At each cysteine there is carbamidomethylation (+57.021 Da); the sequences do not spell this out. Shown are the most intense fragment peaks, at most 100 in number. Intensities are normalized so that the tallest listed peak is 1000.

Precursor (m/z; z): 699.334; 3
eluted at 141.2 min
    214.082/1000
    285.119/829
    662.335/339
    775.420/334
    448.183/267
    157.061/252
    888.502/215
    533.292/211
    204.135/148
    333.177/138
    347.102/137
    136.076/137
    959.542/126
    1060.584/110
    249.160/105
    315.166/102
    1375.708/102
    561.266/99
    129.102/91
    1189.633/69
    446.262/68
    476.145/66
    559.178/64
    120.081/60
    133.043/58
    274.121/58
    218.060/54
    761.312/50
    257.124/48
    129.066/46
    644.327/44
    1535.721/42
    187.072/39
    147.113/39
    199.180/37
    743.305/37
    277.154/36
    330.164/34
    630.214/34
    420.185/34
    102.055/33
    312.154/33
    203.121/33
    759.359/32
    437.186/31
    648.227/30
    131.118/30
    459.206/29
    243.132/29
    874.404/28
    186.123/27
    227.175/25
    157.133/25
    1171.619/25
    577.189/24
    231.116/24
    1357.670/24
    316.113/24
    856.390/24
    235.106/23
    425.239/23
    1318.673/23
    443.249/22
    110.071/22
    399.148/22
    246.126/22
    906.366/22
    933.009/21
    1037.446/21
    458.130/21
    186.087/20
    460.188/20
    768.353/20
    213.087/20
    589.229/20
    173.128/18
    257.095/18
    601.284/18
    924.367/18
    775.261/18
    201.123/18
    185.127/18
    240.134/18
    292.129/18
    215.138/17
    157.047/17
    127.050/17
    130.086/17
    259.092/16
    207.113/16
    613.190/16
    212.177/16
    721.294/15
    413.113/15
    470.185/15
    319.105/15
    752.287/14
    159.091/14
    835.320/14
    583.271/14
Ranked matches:
  [Formyl]-GAGAYICGEETALIESIEGK, probability 90%
PTMs: formylation on the N-terminus | Share of listed intensity explained: 87% | Bonds covered: 18 of 19 | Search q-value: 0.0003 | Organism: Mus musculus | Residues whose order the peaks leave open: G1-A2
Fragment annotation: b3 (214.082), b4 (285.119), y6 (662.335), y7 (775.420), b5 (448.183), b2 (157.061), y8 (888.502), y5 (533.292), y2 (204.135), y3 (333.177), internal-CGE (347.102), Imm-Y (136.076), y9 (959.542), y10 (1060.584), internal-YI-CO (249.160), y3-H2O (315.166), y13 (1375.708), b6 (561.266), y1-H2O (129.102), y11 (1189.633), y4 (446.262), internal-CGEE (476.145), Imm-C(cam) (133.043), internal-IC (274.121), internal-CG (218.060), a4 (257.124), a2 (129.066), y6-H2O (644.327), y14 (1535.721), internal-GE (187.072), y1 (147.113), internal-LI-CO (199.180), internal-YI (277.154), internal-IES (330.164), a5 (420.185), Imm-E (102.055), internal-IES-H2O (312.154), y14-H2O++ (759.359), internal-YIC (437.186), internal-ESIE (459.206), internal-IE (243.132), y2-H2O (186.123), internal-LI (227.175), internal-AL-CO (157.133), y11-H2O (1171.619), y13-H2O (1357.670), internal-GEE (316.113), internal-AY (235.106), y12 (1318.673), internal-LIES (443.249), internal-IC-CO (246.126), a3 (186.087), internal-ICGE (460.188), internal-SI-CO (173.128), internal-SI (201.123), internal-AL (185.127), internal-GAY (292.129), internal-IE-CO (215.138), y1-NH3 (130.086), internal-EE (259.092), internal-AY-CO (207.113), b7 (721.294)

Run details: The biological material was derived from Mus musculus. Sample conditions: genotype: wild type; material: heart; extract: integral membrane fraction (carbonate-extracted); time: adult. Digestion: trypsin.